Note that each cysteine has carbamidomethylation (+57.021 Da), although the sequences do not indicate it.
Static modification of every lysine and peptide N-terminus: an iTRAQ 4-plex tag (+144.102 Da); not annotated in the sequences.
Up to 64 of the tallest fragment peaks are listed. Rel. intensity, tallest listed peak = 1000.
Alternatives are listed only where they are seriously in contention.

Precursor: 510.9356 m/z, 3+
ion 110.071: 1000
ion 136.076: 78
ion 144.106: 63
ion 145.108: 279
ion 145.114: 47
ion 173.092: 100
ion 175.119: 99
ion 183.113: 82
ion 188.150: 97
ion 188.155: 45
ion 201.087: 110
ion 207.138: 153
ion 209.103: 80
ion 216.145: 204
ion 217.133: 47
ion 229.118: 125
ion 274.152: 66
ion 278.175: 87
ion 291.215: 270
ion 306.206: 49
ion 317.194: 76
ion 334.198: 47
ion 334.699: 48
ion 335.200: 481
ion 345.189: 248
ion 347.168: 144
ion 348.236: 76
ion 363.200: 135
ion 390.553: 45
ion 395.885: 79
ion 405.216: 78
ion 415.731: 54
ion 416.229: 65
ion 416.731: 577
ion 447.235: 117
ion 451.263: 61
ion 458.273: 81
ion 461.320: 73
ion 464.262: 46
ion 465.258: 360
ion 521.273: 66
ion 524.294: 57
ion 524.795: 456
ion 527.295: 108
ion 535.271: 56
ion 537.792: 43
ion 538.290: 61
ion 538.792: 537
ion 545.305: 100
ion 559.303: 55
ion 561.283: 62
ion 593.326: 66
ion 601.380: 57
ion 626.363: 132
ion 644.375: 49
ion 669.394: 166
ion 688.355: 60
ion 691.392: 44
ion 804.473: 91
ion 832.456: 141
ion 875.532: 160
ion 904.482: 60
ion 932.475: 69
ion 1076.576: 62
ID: HKDYPFHAEV
Probability: 0.85
Mods: only the fixed ones
Formula: C66[13C]6H103N17[15N]2O18
Backbone bonds with an ion: 4 of 9
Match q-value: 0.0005
Protein match: Aldo-keto reductase family 1 member B1 (Akr1b1, P45376)
Protein positions: 307-316
Organism: Mus musculus
Observed mass: 1529.785 Da
Residues whose order the peaks leave open: H1-D3, H7-V10
Explained peaks:
imm. H	110.07
imm. Y	136.08
whole tag	145.11
internal-AE-CO	173.09
internal-AE	201.09
internal-HA	209.10
y2-H2O	229.12
b3²⁺	335.20
b4²⁺	416.73
b5²⁺	465.26
b6²⁺	538.79
b3	669.39
b4	832.46
b6	1076.58

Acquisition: Species: Mus musculus. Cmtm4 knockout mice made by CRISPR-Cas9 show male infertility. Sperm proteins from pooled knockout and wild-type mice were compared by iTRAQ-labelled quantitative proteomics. Recorded for this sample: material: sperm; itraq mix: Cmtm4 knockout and wild type. Cleaved with trypsin. Instrument = Q Exactive.